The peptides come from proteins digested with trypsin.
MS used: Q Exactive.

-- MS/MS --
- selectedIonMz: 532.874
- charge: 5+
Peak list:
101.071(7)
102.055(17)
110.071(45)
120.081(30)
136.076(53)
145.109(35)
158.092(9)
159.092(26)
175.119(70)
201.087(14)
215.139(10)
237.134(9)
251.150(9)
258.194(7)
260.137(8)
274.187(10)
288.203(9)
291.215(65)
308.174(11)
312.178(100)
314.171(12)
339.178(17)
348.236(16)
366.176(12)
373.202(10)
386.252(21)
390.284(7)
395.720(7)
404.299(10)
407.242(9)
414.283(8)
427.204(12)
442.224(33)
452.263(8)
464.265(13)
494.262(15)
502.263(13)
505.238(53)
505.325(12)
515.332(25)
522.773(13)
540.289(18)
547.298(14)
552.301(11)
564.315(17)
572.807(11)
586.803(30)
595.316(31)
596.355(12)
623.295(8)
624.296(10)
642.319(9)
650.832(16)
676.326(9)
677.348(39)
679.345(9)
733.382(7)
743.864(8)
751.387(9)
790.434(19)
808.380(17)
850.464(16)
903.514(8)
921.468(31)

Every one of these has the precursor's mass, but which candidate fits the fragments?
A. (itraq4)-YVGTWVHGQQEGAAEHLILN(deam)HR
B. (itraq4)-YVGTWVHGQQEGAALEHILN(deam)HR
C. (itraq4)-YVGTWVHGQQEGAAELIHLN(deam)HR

It is C, (itraq4)-YVGTWVHGQQEGAAELIHLN(deam)HR.

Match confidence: near certain, 99%
Identified fragments: 101.071 Q immonium | 102.055 E immonium | 110.071 H immonium | 136.076 Y immonium | 145.109 whole tag | 158.092 y1-NH3 | 159.092 W immonium | 175.119 y1 | 201.087 int AE | 237.134 int VH | 251.150 int IH | 308.174 b1 | 312.178 y2 | 314.171 int AEL | 339.178 y5++ | 366.176 int HLN(deam) | 395.720 y6++ | 407.242 b2 | 427.204 y3 | 452.263 y7++ | 464.265 b3 | 494.262 b7++ | 522.773 b8++ | 540.289 y4 | 547.298 b4-H2O | 552.301 y9++ | 586.803 b9++ | 642.319 b10-NH3++ | 650.832 b10++ | 677.348 y5 | 733.382 b5-H2O | 743.864 b12++ | 751.387 b5 | 790.434 y6 | 850.464 b6 | 903.514 y7